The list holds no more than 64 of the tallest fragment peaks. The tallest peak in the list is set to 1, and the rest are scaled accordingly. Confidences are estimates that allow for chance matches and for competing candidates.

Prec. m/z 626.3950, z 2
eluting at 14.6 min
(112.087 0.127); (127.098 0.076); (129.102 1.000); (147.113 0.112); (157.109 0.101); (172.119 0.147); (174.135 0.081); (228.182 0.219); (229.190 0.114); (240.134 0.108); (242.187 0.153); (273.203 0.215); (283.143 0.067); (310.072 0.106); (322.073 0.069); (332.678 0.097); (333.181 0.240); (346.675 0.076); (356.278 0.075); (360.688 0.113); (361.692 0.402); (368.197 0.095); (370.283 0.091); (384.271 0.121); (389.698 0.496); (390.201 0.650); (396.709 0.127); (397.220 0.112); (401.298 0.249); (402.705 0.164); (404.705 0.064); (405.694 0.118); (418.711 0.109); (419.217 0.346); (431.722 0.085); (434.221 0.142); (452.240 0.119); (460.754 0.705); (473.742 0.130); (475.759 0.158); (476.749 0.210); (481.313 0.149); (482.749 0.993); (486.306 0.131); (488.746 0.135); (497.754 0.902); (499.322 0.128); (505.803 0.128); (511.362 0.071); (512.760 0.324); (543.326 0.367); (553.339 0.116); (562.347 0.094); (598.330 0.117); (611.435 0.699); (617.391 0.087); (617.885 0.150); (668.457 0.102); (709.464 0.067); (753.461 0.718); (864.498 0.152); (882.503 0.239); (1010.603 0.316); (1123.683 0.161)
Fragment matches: 129.10 is y1-H2O; 147.11 is y1; 242.19 is b2; 370.28 is b3; 397.22 is internal PNGK; 481.31 is b4-H2O; 499.32 is b4; 505.80 is y9++; 543.33 is y5; 553.34 is b10++; 562.35 is y10++; 617.39 is precursor-H2O++; 617.89 is precursor-NH3++; 709.46 is b6; 753.46 is y7; 864.50 is y8-H2O; 882.50 is y8; 1010.60 is y9; 1123.68 is y10
Rank 1: KLKEPLPNGKK - 0.99
Modified residues: none
Elemental formula: C57H102N16O15
Intensity explained: 30%
Protein match: Lysine-specific demethylase 5B (KDM5B, Q9UGL1)
Residues: 1107-1117
Neutral mass: 1250.775 Da

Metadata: Sample: Homo sapiens. Sample details: strain: SUP-B15; material: cells; extract: HLA class I bound peptides (immunoprecipitation); method: Q Exactive. For these spectra the fragmentation method was HCD.